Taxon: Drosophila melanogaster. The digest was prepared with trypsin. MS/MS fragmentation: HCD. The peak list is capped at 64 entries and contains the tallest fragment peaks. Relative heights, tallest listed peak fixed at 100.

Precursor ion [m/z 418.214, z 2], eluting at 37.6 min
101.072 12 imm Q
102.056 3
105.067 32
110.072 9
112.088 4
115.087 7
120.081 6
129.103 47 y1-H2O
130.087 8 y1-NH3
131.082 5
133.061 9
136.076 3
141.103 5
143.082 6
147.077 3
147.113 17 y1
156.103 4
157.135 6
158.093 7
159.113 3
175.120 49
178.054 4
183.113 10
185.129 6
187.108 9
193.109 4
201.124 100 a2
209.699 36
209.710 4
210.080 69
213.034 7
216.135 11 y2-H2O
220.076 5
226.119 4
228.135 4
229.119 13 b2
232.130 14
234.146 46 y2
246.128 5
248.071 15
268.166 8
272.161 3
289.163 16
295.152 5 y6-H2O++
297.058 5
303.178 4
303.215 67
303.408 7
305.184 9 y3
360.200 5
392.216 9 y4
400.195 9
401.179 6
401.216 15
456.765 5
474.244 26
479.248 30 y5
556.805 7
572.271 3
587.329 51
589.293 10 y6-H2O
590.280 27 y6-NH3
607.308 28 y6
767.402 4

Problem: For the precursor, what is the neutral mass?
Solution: First m/z − 1.00728, then × 2: 834.413 Da.

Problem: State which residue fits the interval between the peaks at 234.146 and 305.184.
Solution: Subtraction gives 71.038, which matches the residue mass of alanine (A) (71.037).

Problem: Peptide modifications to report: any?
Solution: No modifications to list.

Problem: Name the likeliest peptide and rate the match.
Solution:
1) DLQSSASK | high

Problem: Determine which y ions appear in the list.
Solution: y1, y2, y3, y4, y5 and y6.

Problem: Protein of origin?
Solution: Pyruvate carboxylase (Pcb, Q0E9E2), residues 437 to 444.

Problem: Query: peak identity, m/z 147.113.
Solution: m/z 147.113 = y1; the last residue (K), charge 1+.